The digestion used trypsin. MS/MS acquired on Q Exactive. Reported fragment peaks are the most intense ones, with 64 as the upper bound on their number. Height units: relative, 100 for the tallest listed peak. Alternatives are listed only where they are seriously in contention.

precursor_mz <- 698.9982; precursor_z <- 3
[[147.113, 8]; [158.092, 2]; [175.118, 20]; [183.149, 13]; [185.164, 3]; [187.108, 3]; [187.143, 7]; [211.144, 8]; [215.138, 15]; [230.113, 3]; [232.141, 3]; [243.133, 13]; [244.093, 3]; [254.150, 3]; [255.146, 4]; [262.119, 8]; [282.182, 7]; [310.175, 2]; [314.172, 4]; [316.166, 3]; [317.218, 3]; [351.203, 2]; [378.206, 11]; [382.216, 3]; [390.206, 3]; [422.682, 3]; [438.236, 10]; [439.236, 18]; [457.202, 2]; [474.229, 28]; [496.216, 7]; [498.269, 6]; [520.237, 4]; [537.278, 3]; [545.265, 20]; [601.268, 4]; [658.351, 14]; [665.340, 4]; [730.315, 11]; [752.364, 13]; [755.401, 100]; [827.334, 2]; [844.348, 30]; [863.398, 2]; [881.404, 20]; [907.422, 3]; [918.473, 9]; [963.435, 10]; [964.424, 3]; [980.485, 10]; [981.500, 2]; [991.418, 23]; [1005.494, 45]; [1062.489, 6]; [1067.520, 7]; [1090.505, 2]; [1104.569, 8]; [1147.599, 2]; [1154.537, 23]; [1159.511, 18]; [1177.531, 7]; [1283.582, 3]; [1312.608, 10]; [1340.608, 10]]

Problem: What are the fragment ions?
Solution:
175.118	y1 +R
474.229	y4 +PSD
545.265	y5 +A
658.351	y6 +L
755.401	y7 +P
378.206	y7++
918.473	y8 +Y
1005.494	y9 +S
1104.569	y10 +V
601.268	b5
730.315	b6 +E
844.348	b7 +N
422.682	b7++
991.418	b8 +F
496.216	b8++
1090.505	b9 +V
1177.531	b10 +S
1340.608	b11 +Y
158.092	y1-NH3
457.202	y4-NH3
827.334	b7-NH3
1159.511	b10-H2O
1062.489	a9
183.149	internal-PL-CO
187.108	internal-VS
211.144	internal-PL
244.093	internal-NE
262.119	internal-NF
282.182	internal-PLA

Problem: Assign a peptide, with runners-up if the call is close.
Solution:
- NRDTNENFVSYPLAPSDR (confidence 99%)

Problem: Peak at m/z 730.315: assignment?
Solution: The ion at m/z 730.315 is b6, corresponding to the first 6 residues (NRDTNE), charge 1+.

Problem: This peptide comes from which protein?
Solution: Suppressor of glycerol defect protein 1 (SGD1, Q06132), residues 170 to 187.

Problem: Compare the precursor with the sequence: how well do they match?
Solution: The deviation from the calculated m/z of 698.9995 is -1.8 ppm.